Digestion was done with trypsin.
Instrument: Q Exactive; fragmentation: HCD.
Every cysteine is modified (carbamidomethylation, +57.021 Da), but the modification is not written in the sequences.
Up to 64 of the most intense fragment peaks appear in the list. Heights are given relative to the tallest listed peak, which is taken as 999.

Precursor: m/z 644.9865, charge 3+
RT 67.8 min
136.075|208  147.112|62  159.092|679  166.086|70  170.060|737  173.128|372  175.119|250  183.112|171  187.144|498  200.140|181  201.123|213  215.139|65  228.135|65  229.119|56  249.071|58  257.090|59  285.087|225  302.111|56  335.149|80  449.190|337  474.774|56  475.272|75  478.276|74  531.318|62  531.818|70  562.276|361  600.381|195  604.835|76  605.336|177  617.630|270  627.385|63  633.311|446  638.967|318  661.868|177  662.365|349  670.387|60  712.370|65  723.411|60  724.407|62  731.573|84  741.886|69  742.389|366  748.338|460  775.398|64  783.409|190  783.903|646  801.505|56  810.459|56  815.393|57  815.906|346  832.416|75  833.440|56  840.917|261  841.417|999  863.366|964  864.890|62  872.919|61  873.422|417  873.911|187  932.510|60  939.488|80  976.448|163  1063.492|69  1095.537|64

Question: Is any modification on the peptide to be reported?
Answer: Yes, record a diglycine remnant of ubiquitin on K3.

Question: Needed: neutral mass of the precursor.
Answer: 1931.938 Da [(m/z − 1.00728) × 3].

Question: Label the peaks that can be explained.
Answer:
- y7, 863.366
- y6, 748.338
- y5, 633.311
- y4, 562.276
- y3, 449.190
- y1, 175.119
- a2, 200.140
- y8, 976.448
- b8-H2O, 939.488
- y2, 335.149
- y9, 1063.492
- b2, 228.135
- b6-H2O, 723.411
- b5, 670.387

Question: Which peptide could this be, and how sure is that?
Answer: QVK(gg)SLAESIDDALNCR
Estimated probability: 99%

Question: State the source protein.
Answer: IQ motif and SEC7 domain-containing protein 1 (Iqsec1, Q8R0S2), residues 244 to 259.

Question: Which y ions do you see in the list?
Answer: y1, y2, y3, y4, y5, y6, y7, y8 and y9.

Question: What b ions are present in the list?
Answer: b2 and b5.